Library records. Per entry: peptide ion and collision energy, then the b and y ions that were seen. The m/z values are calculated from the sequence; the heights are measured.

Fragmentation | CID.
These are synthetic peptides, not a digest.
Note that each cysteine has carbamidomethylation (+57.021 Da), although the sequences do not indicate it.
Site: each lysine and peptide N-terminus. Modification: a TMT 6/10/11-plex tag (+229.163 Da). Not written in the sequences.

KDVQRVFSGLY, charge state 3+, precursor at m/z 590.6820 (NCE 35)
182.081|7.0% "y(1)"
294.218|5.0% "b(1) 2+"
295.165|3.0% "y(2)"
352.187|68.0% "y(3)"
401.265|5.0% "b(3) 2+"
465.295|3.0% "b(4) 2+"
485.261|1.0% "y(8) 2+"
534.795|8.0% "y(9) 2+"
543.345|9.0% "b(5) 2+"
666.414|7.0% "b(7) 2+"
702.455|8.0% "b(2)"
709.930|7.0% "b(8) 2+"
738.440|93.0% "b(9) 2+"
794.982|100.0% "b(10) 2+"
801.523|1.0% "b(3)"
969.515|3.0% "y(8)"
1068.584|16.0% "y(9)"
1183.611|2.0% "y(10)"
1184.752|2.0% "b(6)"

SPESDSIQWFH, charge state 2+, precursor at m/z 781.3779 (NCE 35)
303.145|20.0% "y(2)"
317.202|10.0% "b(1)"
489.224|17.0% "y(3)"
543.298|13.0% "b(3)"
617.283|6.0% "y(4)"
623.280|2.0% "y(10) 2+"
630.330|42.0% "b(4)"
730.367|4.0% "y(5)"
745.357|59.0% "b(5)"
817.399|24.0% "y(6)"
832.389|23.0% "b(6)"
932.426|1.0% "y(7)"
945.473|36.0% "b(7)"
1019.458|6.0% "y(8)"
1073.531|100.0% "b(8)"
1245.553|12.0% "y(10)"
1259.611|47.0% "b(9)"
1406.679|66.0% "b(10)"

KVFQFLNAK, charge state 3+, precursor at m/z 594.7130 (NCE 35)
188.642|1.0% "y(1) 2+"
294.218|8.0% "b(1) 2+"
343.752|16.0% "b(2) 2+"
376.276|27.0% "y(1)"
417.286|26.0% "b(3) 2+"
447.313|30.0% "y(2)"
475.287|2.0% "y(6) 2+"
481.315|91.0% "b(4) 2+"
548.821|2.0% "y(7) 2+"
554.850|100.0% "b(5) 2+"
561.356|62.0% "y(3)"
587.428|5.0% "b(1)"
611.392|57.0% "b(6) 2+"
668.413|52.0% "b(7) 2+"
674.440|26.0% "y(4)"
686.497|6.0% "b(2)"
703.932|10.0% "b(8) 2+"
821.508|21.0% "y(5)"
833.565|4.0% "b(3)"
949.567|6.0% "y(6)"
961.624|6.0% "b(4)"
1096.635|4.0% "y(7)"
1108.692|3.0% "b(5)"
1195.704|1.0% "y(8)"
1221.776|2.0% "b(6)"

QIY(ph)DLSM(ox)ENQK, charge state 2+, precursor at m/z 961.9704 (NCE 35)
358.229|19.0% "b(1)"
376.276|20.0% "y(1)"
471.313|15.0% "b(2)"
504.334|10.0% "y(2)"
618.377|28.0% "y(3)"
714.343|12.0% "b(3)"
747.420|14.0% "y(4)"
829.369|100.0% "b(4)"
894.455|14.0% "y(5)"
942.453|30.0% "b(5)"
981.487|18.0% "y(6)"
1029.486|8.0% "b(6)"
1094.571|59.0% "y(7)"
1176.521|3.0% "b(7)"
1209.598|8.0% "y(8)"
1305.564|16.0% "b(8)"
1419.606|7.0% "b(9)"
1452.628|9.0% "y(9)"
1547.665|10.0% "b(10)"
1565.712|13.0% "y(10)"

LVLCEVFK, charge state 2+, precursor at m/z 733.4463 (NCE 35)
343.254|78.0% "b(1)"
376.276|53.0% "y(1)"
442.323|91.0% "b(2)"
456.247|2.0% "y(5) 2+"
523.344|74.0% "y(2)"
555.407|63.0% "b(3)"
562.323|3.0% "y(7) 2+"
622.413|59.0% "y(3)"
715.437|52.0% "b(4)"
751.455|34.0% "y(4)"
844.480|51.0% "b(5)"
911.486|89.0% "y(5)"
943.548|50.0% "b(6)"
1024.570|100.0% "y(6)"
1090.617|32.0% "b(7)"
1123.638|81.0% "y(7)"

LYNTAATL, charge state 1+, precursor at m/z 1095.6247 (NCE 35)
343.254|5.0% "b(1)"
506.318|14.0% "b(2)"
620.361|22.0% "b(3)"
721.408|34.0% "b(4)"
753.378|1.0% "y(7)"
792.445|71.0% "b(5)"
863.482|100.0% "b(6)"
964.530|84.0% "b(7)"

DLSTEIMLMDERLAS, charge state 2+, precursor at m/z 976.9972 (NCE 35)
345.197|19.0% "b(1)"
446.272|13.0% "y(4)"
458.281|12.0% "b(2)"
545.313|11.0% "b(3)"
575.315|99.0% "y(5)"
646.361|11.0% "b(4)"
690.342|9.0% "y(6)"
704.844|1.0% "y(12) 2+"
748.360|4.0% "y(13) 2+"
775.404|48.0% "b(5)"
821.382|12.0% "y(7)"
832.415|45.0% "b(12) 2+"
888.488|67.0% "b(6)"
924.476|79.0% "b(14) 2+"
934.466|14.0% "y(8)"
1019.528|37.0% "b(7)"
1065.507|24.0% "y(9)"
1132.612|39.0% "b(8)"
1178.591|25.0% "y(10)"
1263.653|16.0% "b(9)"
1307.633|9.0% "y(11)"
1378.680|100.0% "b(10)"
1408.681|10.0% "y(12)"
1495.713|17.0% "y(13)"
1507.722|7.0% "b(11)"
1608.797|17.0% "y(14)"